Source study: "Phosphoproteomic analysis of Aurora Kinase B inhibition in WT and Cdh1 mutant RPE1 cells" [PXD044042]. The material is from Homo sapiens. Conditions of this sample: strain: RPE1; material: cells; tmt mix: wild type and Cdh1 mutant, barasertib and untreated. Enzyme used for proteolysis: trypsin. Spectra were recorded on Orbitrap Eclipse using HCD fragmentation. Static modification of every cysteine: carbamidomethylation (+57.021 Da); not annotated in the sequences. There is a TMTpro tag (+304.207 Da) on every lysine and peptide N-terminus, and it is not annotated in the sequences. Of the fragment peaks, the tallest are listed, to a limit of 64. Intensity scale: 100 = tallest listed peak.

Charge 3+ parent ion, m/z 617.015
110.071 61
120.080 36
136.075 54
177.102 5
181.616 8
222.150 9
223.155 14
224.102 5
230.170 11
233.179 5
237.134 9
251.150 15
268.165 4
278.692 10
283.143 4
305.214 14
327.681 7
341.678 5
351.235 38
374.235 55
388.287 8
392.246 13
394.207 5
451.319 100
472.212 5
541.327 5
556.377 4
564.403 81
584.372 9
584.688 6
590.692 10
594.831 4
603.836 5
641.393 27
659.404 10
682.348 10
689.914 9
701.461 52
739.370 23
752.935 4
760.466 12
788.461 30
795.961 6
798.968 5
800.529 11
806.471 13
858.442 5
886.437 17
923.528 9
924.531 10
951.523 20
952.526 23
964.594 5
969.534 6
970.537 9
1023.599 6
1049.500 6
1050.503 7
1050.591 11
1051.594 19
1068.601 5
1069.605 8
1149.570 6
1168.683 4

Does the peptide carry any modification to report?
Yes, the peptide has phosphorylation on S1.

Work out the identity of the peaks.
y1+ (451.319), y2+ (564.403), y3+ (701.461), y3++ (351.235), y4+ (800.529), b1+ (472.212), b3+ (682.348), b4+ (739.370), b5+ (886.437), b6+ (1049.500), b3-H3PO4+ (584.372), b4-H3PO4+ (641.393), b5-H3PO4+ (788.461), b6-H3PO4+ (951.523), b7-H3PO4+ (1050.591), a5+ (858.442), int HL-CO (223.155), int VH (237.134), int HL (251.150), int PLG (268.165), Imm-H (110.071), Imm-F (120.080), Imm-Y (136.075), whole tag (305.214), b6-H3PO4+ isotope (952.526), b6+ isotope (1050.503)

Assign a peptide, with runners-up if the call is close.
S[+79.9663]PLGFYVHLK, probability 99%

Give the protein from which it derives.
RNA-binding protein 12B (RBM12B, Q8IXT5), residues 280 to 289.